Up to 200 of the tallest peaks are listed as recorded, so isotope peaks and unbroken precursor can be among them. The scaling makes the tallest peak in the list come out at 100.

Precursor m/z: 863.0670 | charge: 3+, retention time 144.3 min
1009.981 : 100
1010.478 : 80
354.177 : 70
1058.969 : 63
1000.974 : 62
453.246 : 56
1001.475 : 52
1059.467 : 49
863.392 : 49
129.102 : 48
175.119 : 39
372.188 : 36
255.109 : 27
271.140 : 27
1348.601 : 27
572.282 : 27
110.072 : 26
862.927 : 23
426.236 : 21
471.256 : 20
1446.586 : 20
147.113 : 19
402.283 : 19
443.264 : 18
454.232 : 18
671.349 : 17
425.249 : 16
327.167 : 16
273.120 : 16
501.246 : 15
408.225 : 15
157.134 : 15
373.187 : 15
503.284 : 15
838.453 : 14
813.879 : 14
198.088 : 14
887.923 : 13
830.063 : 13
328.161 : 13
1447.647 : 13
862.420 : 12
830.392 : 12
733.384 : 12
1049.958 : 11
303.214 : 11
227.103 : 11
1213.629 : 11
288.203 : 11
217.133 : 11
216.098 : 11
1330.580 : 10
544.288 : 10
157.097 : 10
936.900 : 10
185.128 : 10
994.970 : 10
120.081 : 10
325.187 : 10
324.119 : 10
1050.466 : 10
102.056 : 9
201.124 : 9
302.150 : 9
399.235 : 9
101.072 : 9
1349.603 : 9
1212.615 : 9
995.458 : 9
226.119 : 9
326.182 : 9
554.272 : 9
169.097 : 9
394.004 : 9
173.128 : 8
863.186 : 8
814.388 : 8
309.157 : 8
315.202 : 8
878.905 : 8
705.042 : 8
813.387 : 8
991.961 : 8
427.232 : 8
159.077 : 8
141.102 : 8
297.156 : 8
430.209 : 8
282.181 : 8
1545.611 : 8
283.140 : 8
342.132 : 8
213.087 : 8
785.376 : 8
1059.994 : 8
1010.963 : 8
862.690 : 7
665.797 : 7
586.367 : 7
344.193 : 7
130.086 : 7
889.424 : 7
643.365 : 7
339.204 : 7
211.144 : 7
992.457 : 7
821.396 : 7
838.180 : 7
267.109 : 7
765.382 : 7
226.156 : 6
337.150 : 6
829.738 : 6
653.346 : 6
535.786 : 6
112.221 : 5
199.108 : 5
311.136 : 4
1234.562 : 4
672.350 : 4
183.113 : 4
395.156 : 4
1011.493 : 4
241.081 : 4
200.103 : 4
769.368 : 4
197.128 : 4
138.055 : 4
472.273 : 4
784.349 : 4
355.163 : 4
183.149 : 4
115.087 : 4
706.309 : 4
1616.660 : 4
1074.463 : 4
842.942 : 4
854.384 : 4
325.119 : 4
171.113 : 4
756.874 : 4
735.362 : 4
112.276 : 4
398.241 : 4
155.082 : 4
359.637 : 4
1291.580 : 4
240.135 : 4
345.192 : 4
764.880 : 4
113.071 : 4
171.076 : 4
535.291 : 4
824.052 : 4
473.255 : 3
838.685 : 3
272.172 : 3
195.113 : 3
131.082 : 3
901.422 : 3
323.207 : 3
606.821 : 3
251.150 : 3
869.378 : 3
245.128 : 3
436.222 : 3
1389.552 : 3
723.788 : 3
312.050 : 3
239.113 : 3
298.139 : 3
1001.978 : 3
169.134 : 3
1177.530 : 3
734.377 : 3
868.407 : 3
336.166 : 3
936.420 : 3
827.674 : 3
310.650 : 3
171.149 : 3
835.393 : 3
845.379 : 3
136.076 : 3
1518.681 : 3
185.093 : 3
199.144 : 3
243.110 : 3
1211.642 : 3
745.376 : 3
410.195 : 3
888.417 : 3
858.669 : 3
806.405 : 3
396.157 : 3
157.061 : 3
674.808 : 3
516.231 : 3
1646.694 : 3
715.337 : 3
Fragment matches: y1 = 175.119, y2 = 303.214, y3 = 402.283, y6 = 733.384, y14 = 1389.552, y15 = 1446.586, y21^2 = 936.900, y23^2 = 1058.969, b2 = 157.097, b3 = 271.140, b4 = 372.188, b5 = 471.256, y13-98 = 1234.562, y14-98 = 1291.580, y15-98 = 1348.601, y15-98^2 = 674.808, y21-98^2 = 887.923, y23-98^2 = 1009.981, y23-18^2 = 1049.958, b4-18 = 354.177, b4-17 = 355.163, b5-18 = 453.246, b5-17 = 454.232, a2 = 129.102, a4 = 344.193, a5 = 443.264, internal VP-28 = 169.134, internal AV = 171.113, internal TV-28 = 173.128, internal TV-18 = 183.113, internal VP = 197.128, internal NT-18 = 198.088, internal AGA = 200.103, internal TV = 201.124, internal NT = 216.098, internal PF-28 = 217.133, internal PF = 245.128, internal GNT-18 = 255.109, internal GNT = 273.120, internal PFG = 302.150, internal PFGA = 373.187, internal PFGAG = 430.209, internal PFGAGA = 501.246, imm. E = 102.056, imm. F = 120.081, y21-98^2 M+1 = 888.417, y23-98^2 M+1 = 1010.478, y23-18^2 M+1 = 1050.466, y23^2 M+1 = 1059.467, y15-98 M+1 = 1349.603
Call: VGNTVPFGAGAAVGGGGGSSSS(ph)SEDVKR (prob. 40%); alternatively VGNTVPFGAGAAVGGGGGSSS(ph)SSEDVKR (prob. 35%); alternatively VGNTVPFGAGAAVGGGGGSS(ph)SSSEDVKR (prob. 5%); alternatively VGNTVPFGAGAAVGGGGGS(ph)SSSSEDVKR (prob. 5%)
Source protein: Insulin receptor substrate 1 (IRS1, P35568) | Protein positions: 1113-1140 | Organism: Homo sapiens | Neutral mass: 2586.179 Da

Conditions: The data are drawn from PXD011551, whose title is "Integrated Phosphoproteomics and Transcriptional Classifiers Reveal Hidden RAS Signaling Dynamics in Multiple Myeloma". The sample analysed here came from Homo sapiens. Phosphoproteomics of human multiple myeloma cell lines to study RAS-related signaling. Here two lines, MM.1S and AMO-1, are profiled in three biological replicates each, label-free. Sample conditions: health: multiple myeloma; strain: MM.1S; extract: phosphopeptide enrichment (Fe3+-IMAC). Peptides were produced with trypsin as the protease. Setup: Q Exactive Plus, HCD.